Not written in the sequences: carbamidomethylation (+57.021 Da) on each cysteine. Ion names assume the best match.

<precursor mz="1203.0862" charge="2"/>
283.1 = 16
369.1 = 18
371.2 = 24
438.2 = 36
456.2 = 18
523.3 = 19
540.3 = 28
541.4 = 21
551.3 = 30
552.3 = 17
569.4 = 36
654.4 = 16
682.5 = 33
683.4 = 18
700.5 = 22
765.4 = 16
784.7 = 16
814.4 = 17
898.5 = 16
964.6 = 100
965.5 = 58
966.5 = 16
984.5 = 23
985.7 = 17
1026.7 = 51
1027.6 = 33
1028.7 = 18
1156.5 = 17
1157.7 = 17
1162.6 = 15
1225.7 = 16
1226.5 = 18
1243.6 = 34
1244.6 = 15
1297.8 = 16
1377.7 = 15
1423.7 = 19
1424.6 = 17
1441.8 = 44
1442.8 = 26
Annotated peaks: 283.1 (y2 +TY), 683.4 (y6), 964.6 (y9 +PPS), 1162.6 (y11 +PT), 814.4 (b8), 984.5 (b10 +GL), 1156.5 (b12 +TA), 1243.6 (b13 +S), 1441.8 (b15 +PT), 1225.7 (b13-H2O), 1226.5 (b13-NH3), 1423.7 (b15-H2O), 965.5 (y9 iso1), 1244.6 (b13 iso1), 1424.6 (b15-H2O iso1), 1442.8 (b15 iso1)
Assignment: SSGNLHM[Oxidation]AGLTASPTPPSSSIITY
Conf.: 90%
Competing matches: none
Modifications: oxidation on M7 | Precursor error: -0.1 ppm | Bond coverage: 7 of 23 | Taxon: Homo sapiens | Measured neutral mass: 2404.158 Da | Cleavage: one end was not made by the enzyme

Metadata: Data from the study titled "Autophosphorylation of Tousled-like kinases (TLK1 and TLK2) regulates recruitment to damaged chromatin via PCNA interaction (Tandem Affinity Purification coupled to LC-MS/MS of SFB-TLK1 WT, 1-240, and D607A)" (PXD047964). Origin (species): Homo sapiens. Enzymatic digestion was performed using trypsin. MS instrument: Orbitrap Fusion Lumos. The fragment scans are low resolution (about ±0.5 m/z).